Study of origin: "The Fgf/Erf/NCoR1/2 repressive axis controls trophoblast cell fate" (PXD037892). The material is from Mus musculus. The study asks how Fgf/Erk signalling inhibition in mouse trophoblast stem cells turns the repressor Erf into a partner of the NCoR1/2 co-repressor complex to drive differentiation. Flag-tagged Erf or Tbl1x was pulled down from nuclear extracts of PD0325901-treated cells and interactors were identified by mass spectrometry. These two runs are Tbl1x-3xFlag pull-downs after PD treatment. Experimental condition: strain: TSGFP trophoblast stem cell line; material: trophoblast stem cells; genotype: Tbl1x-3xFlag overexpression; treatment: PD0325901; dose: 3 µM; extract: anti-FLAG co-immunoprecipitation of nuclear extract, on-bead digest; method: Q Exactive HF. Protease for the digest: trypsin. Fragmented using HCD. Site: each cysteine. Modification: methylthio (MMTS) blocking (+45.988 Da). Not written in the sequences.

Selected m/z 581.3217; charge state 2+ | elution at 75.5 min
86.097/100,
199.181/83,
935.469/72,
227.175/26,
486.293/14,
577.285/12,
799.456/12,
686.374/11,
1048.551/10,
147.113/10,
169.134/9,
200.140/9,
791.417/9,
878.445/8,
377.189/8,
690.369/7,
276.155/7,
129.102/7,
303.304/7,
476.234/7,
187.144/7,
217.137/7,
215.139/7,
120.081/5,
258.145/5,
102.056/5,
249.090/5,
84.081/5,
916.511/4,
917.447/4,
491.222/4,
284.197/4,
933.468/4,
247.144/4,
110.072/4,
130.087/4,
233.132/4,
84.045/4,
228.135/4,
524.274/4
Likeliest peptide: LLGSTLTAEEK - 99%
Theoretical neutral mass: 1160.6289 Da
Share of listed intensity explained: 77%
Bond coverage: 9 of 10
Protein match: Actin-related protein 5 (Actr5, Q80US4)
Location: 284-294
Measured neutral mass: 1160.629 Da
Stretches of unproven order: A8-E9
Explained peaks:
* 86.097 = immonium L/I
* 199.181 = a2
* 935.469 = y9
* 227.175 = b2
* 577.285 = y5
* 1048.551 = y10
* 147.113 = y1
* 791.417 = y7
* 878.445 = y8
* 690.369 = y6
* 276.155 = y2
* 129.102 = y1-H2O
* 476.234 = y4
* 187.144 = int TL-CO
* 215.139 = int TL
* 258.145 = y2-H2O
* 102.056 = immonium E
* 84.081 = immonium K-NH3
* 284.197 = b3
* 130.087 = y1-NH3
* 84.045 = immonium E-H2O